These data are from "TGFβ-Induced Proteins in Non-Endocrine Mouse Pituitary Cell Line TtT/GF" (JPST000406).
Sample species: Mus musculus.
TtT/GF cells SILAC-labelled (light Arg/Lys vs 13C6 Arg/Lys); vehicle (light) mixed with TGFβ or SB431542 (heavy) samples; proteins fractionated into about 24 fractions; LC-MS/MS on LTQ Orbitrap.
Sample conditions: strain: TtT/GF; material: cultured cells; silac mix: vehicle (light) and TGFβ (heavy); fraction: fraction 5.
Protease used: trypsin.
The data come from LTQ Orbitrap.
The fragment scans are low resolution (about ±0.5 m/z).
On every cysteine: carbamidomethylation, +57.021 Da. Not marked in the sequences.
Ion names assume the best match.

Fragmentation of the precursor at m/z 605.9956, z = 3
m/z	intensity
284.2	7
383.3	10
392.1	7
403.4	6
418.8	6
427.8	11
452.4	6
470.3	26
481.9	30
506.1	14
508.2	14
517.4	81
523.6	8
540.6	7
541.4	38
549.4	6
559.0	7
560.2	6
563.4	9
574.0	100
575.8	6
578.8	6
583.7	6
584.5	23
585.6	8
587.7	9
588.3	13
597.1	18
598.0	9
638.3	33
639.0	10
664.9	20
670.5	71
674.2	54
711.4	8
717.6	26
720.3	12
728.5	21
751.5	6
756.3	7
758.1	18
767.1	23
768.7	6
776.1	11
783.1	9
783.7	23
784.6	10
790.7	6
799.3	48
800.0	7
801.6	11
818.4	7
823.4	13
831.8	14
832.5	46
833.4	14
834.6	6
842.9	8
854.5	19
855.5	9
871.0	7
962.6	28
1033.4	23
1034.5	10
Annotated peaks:
284.2,y2 +MK(+6)
383.3,y3 +V
470.3,y4 +S
541.4,y5 +A
670.5,y6 +E
783.7,y7 +I
854.5,y8 +A
427.8,y8(2+)
801.6,y14(2+)
962.6,b8
481.9,b8(2+)
1033.4,b9 +A
517.4,b9(2+)
574.0,b10(2+) +I
638.3,b11(2+) +E
674.2,b12(2+) +A
717.6,b13(2+) +S
767.1,b14(2+) +V
832.5,b15(2+) +M
452.4,y4-18
418.8,y8-18(2+)
588.3,b5-17
664.9,b12-18(2+)
758.1,b14-18(2+)
720.3,b6 or y13(2+)
784.6,y7 iso1
855.5,y8 iso1
1034.5,b9 iso1
Suggested sequence: TIR(+6)PMDIEAIEASVMK(+6)
Estimated probability: 99%
Molecular formula: C65[13C]12H134N20O25S2
Precursor error: -1.3 ppm
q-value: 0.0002
Protein match: Pyruvate dehydrogenase E1 component subunit beta, mitochondrial (Pdhb, Q9D051)
Location: 270-285
Measured neutral mass: 1814.965 Da
Residues whose order the peaks leave open: T1-I2, R3-E8